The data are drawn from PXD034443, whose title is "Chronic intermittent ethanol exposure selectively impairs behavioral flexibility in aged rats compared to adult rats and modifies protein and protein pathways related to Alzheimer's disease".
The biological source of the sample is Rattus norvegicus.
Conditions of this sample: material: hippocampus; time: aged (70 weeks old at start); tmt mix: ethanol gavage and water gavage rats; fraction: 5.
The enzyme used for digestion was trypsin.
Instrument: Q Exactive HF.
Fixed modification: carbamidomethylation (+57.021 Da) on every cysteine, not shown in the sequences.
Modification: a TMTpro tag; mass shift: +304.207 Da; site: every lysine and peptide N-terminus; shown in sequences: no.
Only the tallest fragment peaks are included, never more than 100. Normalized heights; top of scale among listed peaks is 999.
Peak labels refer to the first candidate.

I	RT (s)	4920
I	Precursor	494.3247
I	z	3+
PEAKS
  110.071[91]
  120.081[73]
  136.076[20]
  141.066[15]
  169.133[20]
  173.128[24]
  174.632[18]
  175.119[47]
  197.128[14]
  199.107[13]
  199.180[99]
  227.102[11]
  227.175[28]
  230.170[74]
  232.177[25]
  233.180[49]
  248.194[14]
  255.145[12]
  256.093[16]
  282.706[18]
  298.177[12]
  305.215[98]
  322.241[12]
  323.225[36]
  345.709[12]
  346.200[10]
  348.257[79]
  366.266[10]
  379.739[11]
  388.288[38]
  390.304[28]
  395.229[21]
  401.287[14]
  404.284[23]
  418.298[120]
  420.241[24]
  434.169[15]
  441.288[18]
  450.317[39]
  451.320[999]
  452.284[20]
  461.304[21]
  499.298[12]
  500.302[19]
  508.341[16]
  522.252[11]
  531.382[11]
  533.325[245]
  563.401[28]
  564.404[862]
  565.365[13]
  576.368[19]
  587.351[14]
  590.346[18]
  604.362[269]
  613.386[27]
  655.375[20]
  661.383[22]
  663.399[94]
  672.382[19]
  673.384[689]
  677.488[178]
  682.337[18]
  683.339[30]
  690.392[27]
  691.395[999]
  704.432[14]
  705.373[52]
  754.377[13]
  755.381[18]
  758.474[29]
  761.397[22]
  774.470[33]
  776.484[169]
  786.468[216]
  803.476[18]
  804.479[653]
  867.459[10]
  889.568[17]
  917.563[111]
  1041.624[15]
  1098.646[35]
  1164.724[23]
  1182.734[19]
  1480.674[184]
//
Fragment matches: internal LI-CO 199.18 | internal LI 227.18 | y2++ 282.71 | intact tag 305.22 | a1 390.30 | b1 418.30 | y1 451.32 | b2 533.33 | y2 564.40 | a3 576.37 | b3 604.36 | a4 663.40 | b4-H2O 673.38 | y3 677.49 | b4 691.40 | a5 776.48 | b5-H2O 786.47 | b5 804.48 | a6 889.57 | b6 917.56
Rank 1: LDASLIIK (0.99)
Modified residues: only the fixed ones | Error: +0.1 ppm | Share of listed intensity explained: 77% | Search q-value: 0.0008 | Protein: Hyaluronan and proteoglycan link protein 2 (Hapln2, Q9ESM2) | Position in protein: 110-117 | Organism: Rattus norvegicus | Stretches of unproven order: none